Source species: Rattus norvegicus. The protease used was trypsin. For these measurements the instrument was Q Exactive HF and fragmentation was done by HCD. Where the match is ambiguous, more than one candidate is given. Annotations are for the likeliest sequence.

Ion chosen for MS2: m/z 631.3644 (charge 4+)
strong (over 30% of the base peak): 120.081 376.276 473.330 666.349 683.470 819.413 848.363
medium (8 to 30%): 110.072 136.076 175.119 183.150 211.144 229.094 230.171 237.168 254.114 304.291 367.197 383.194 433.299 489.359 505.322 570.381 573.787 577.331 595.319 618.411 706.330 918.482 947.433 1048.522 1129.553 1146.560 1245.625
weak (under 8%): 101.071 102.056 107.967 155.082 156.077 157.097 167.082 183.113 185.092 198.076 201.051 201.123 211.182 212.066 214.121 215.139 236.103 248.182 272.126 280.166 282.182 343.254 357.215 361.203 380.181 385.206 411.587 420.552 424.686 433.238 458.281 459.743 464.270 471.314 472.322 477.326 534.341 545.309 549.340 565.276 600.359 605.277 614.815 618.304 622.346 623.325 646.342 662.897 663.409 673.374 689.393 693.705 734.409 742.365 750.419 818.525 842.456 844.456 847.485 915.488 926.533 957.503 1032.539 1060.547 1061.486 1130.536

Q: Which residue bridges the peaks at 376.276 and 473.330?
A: The interval measures 97.054 and matches proline (P), residue mass 97.053.

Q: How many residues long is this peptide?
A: Residues: 19.

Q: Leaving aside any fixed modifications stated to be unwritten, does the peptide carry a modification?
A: Yes, report a TMT 6/10/11-plex tag on the N-terminus and a TMT 6/10/11-plex tag on K19.

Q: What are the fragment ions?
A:
immonium E	102.056
tag ion	230.171
y2++	237.168
internal PSS-H2O	254.114
internal PSS	272.126
b1	361.203
y1	376.276
internal LPSS	385.206
y2	473.330
y8++	534.341
b3	605.277
y4	683.470
b4	706.330
b5	819.413
b6	918.482
b7	1032.539
b8-NH3	1129.553
b8	1146.560
b9	1245.625

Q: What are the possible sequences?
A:
1. [+229.1629]-MEDTLVNNVPLPSSLPLPK[+229.1629] - 99%